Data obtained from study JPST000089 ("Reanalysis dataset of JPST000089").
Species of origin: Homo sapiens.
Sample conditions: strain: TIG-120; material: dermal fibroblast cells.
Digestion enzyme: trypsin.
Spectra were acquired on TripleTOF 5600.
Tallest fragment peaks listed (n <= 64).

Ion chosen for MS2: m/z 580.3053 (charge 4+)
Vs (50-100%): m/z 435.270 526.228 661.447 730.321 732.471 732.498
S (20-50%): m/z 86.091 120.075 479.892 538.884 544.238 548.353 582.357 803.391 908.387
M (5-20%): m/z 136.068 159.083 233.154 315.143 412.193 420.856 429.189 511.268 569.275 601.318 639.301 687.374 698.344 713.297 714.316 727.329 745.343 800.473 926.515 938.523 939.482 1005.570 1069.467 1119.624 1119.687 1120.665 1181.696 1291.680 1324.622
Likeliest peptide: QTAQDWPATSLNC[+57.0215]IAILFLR
Confidence: 90%
Close rivals: nothing close
Modifications: carbamidomethylation on C13
Chemical formula: C104H164N28O30S
Bonds covered: 7 of 19
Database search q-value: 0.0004
Species: Homo sapiens
Precursor neutral mass: 2317.192 Da
Order not fixed by the main ion series: Q1-D5, P7-L11, N12-I14, F18-R20
Annotated peaks: y3 435.27, y4 548.35, y5 661.45, y6 732.47, y9 1119.62, b5 544.24, b6 730.32, b5-H2O 526.23, b6-NH3 713.30, b10-NH3 1069.47